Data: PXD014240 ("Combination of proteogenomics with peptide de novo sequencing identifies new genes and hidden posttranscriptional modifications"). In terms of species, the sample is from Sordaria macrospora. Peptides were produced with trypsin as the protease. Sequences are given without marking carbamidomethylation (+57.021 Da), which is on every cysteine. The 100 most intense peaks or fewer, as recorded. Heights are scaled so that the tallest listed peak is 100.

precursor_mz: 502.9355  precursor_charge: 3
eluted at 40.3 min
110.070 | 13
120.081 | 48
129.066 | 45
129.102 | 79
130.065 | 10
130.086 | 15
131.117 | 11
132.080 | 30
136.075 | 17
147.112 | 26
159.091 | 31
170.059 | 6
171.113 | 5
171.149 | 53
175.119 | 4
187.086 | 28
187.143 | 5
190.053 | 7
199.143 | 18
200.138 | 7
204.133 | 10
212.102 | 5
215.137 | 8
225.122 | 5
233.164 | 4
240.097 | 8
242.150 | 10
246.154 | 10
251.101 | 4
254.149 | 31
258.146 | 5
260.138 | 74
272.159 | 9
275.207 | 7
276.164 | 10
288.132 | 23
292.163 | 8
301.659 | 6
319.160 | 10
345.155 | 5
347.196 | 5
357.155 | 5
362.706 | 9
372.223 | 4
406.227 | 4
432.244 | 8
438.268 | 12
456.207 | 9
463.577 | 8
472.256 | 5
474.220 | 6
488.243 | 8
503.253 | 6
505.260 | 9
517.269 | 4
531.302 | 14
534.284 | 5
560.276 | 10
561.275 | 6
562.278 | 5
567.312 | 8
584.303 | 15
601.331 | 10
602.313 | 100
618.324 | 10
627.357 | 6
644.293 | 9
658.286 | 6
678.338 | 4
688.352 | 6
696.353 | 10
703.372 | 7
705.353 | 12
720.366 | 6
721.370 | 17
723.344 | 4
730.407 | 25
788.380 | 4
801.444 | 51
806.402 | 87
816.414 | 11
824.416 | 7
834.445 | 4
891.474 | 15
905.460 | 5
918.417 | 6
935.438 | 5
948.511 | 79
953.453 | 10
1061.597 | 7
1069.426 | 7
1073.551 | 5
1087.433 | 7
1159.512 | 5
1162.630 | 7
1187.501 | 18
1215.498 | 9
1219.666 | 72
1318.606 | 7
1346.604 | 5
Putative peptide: TWGTLFAKPGTAEK (0.99)
Calculated mass: 1505.7878 Da
Explained intensity: 50%
Cleavages seen: 10 of 13
From protein: Peptidase M20 dimerisation domain-containing protein (SMACR_08404, A0A8S8ZI54)
Neutral mass: 1505.785 Da
Labelled peaks:
  147.112 y1
  505.260 y5
  602.313 y6
  301.659 y6^2+
  730.407 y7
  801.444 y8
  948.511 y9
  1061.597 y10
  531.302 y10^2+
  1219.666 y12
  703.372 y13^2+
  288.132 b2
  345.155 b3
  129.102 y1-18
  130.086 y1-17
  258.146 y2-18
  584.303 y6-18
  601.331 y12-18^2+
  260.138 a2
  187.143 internal-TL-28
  200.138 internal-AK
  215.137 internal-TL
  254.149 internal-GTL-18
  272.159 internal-GTL
  456.207 internal-PGTAE
  120.081 immonium F
  159.091 immonium W